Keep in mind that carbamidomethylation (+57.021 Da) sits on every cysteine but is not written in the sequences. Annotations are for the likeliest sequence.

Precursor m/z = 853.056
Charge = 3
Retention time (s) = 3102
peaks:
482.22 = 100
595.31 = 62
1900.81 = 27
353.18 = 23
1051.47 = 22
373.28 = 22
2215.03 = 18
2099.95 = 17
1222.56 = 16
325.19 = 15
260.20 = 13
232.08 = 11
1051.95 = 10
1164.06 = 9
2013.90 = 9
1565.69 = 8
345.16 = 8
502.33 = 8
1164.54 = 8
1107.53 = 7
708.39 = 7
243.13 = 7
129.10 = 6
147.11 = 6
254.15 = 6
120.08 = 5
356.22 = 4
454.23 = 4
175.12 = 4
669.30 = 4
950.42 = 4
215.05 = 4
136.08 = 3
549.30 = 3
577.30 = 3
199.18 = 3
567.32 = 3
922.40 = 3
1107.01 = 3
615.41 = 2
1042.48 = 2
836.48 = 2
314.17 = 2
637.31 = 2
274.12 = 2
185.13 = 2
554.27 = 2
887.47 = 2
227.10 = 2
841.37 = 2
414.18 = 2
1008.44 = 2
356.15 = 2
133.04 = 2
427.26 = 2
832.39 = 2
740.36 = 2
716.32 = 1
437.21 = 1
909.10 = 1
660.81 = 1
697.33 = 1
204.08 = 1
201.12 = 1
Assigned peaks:
120.08 imm. F
133.04 imm. C(cam)
136.08 imm. Y
175.12 y1
204.08 a2
232.08 b2
345.16 b3
437.21 y3
554.27 y9^2
637.31 y5
950.42 y16^2
1107.01 y19^2
1107.53 y9
1222.56 y10
2099.95 y18
Peptide call: ACLISLGYDVENDRQGEAEFN(deam)R (probable)
PTMs: deamidation on N21
Formula: C107H165N31O40S
Theoretical neutral mass: 2556.1551 Da
Explained intensity: 16%
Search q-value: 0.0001
Protein match: Alpha-actinin-4 (ACTN4, O43707)
Position in protein: 792-813
Taxon: Homo sapiens
Neutral mass: 2556.146 Da

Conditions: The sample was taken from Homo sapiens. Recorded for this sample: material: laser-microdissected glomeruli (FFPE kidney biopsy). Cleavage enzyme: trypsin.